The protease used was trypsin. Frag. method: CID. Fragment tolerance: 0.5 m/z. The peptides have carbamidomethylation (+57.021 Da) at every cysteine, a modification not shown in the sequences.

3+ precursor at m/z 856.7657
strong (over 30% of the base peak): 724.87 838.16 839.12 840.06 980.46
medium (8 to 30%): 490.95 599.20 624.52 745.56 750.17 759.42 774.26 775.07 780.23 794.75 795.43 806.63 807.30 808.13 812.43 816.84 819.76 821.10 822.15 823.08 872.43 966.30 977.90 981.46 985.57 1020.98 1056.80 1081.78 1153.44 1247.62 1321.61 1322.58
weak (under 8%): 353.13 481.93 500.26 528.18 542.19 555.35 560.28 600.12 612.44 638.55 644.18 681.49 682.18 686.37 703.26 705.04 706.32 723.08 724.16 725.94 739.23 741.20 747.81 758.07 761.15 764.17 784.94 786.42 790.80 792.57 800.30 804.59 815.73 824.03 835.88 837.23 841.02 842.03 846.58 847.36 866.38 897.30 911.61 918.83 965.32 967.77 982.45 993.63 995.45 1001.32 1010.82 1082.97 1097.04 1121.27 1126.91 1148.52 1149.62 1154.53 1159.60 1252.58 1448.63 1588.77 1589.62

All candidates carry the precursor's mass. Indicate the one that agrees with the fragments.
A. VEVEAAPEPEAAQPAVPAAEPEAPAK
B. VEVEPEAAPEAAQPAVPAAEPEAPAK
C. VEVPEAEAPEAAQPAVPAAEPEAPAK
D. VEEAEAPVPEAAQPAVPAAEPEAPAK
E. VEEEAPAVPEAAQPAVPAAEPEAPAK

Answer: A
Matched ions (b and y): 19 for A, 15 for B, 14 for C, 14 for D and 14 for E.

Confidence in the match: 99%
Ions assigned: 612.44 = y6 | 812.43 = y8 | 980.46 = y10 | 490.95 = y10 2+ | 1247.62 = y13 | 624.52 = y13 2+ | 759.42 = y16 2+ | 872.43 = y18 2+ | 985.57 = y20 2+ | 1020.98 = y21 2+ | 1056.80 = y22 2+ | 1121.27 = y23 2+ | 528.18 = b5 | 599.20 = b6 | 1321.61 = b13 | 745.56 = b15 2+ | 1588.77 = b16 | 794.75 = b16 2+ | 866.38 = y9-NH3 | 807.30 = b8-H2O | 500.26 = a5 | 600.12 = b6 13C | 981.46 = y10 13C | 1589.62 = b16 13C